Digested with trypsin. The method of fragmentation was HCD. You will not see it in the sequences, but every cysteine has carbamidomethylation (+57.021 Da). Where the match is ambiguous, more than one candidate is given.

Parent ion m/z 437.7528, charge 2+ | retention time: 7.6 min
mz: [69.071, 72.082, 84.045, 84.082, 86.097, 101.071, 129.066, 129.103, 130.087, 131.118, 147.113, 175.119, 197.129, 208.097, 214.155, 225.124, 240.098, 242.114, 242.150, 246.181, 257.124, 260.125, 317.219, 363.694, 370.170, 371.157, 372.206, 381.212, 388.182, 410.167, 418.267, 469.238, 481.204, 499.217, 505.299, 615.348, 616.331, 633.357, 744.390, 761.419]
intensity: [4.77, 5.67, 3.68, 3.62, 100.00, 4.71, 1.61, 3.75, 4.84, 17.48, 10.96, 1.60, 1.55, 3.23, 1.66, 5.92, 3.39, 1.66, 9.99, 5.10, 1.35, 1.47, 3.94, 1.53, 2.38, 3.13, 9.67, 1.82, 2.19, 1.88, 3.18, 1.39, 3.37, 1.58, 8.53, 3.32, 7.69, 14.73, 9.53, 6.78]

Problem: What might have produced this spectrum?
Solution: IQQSTAVK - firm, 99%

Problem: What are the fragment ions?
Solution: 72.082 V immonium; 84.045 Q-NH3 immonium; 84.082 K-NH3 immonium; 86.097 L/I immonium; 101.071 Q immonium; 129.103 y1-H2O; 130.087 y1-NH3; 147.113 y1; 214.155 a2; 225.124 b2-NH3; 242.114 int STA-H2O; 242.150 b2; 246.181 y2; 257.124 int QQ; 260.125 int STA; 317.219 y3; 372.206 y7-H2O(2+); 381.212 y7(2+); 388.182 int QSTA; 418.267 y4; 505.299 y5; 615.348 y6-H2O; 616.331 y6-NH3; 633.357 y6; 744.390 y7-NH3; 761.419 y7

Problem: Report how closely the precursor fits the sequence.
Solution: Referenced to the computed m/z of 437.7533, the error is -1.1 ppm.

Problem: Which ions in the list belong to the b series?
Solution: b2.